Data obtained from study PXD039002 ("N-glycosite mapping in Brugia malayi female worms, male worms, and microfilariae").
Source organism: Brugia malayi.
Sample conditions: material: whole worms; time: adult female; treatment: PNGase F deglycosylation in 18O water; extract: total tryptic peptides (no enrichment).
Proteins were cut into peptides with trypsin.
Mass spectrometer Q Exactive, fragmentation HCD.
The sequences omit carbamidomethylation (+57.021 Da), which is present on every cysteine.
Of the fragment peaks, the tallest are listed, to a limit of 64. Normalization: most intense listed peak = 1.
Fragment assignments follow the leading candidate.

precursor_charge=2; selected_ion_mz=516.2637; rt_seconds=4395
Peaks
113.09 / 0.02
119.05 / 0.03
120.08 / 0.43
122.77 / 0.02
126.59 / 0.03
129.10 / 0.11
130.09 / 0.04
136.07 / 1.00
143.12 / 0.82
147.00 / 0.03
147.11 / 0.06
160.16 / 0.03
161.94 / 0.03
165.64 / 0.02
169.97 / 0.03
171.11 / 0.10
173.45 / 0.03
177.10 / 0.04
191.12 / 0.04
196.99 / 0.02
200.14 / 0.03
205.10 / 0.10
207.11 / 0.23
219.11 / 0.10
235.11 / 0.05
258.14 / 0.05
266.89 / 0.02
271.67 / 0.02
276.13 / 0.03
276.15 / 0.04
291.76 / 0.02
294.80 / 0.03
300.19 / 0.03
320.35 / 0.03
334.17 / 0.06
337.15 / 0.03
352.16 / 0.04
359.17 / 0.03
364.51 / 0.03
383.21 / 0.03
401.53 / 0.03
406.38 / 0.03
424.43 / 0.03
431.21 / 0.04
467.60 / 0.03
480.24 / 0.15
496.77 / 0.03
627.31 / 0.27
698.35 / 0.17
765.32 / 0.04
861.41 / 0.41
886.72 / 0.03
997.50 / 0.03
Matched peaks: F immonium (120.08) | y1-H2O (129.10) | y1-NH3 (130.09) | Y immonium (136.07) | a2 (143.12) | y1 (147.11) | b2 (171.11) | internal-FG-CO (177.10) | internal-AF-CO (191.12) | internal-FG (205.10) | internal-YA-CO (207.11) | internal-AF (219.11) | internal-YA (235.11) | y2-H2O (258.14) | internal-AFG (276.13) | y2 (276.15) | b3 (334.17) | internal-FGF (352.16) | y7++ (431.21) | y4 (480.24) | y5 (627.31) | y6 (698.35) | y7 (861.41)
Interpretation: GIYAFGFEK
P(correct): 0.99
Alternatives: -
Modifications: none | Error: +0.5 ppm | Matched intensity: 84% | Bond coverage: 6 of 8 | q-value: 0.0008